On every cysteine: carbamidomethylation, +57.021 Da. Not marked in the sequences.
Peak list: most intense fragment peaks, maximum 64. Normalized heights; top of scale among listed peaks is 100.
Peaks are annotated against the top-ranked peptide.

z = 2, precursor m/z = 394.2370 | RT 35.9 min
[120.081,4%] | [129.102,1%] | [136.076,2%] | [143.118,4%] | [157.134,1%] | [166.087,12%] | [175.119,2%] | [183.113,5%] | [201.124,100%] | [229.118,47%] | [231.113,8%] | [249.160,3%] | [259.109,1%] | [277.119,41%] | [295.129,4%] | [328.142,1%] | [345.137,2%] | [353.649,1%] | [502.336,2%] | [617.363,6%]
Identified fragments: {"175.119": "y(1)", "502.336": "y(4)", "617.363": "y(5)", "143.118": "a(2)"}
Rank 1: AVDITLR (90%)
Mods: none | Theoretical neutral mass: 786.4600 Da | Explained intensity: 6% | Observed mass: 786.459 Da | Stretches of unproven order: A1-V2, I4-L6

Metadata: Derived from Moorella thermoacetica ATCC 39073. Recorded for this sample: strain: ATCC 39073. Protease for the digest: trypsin. MS instrument: Orbitrap Fusion Lumos | fragmentation: HCD.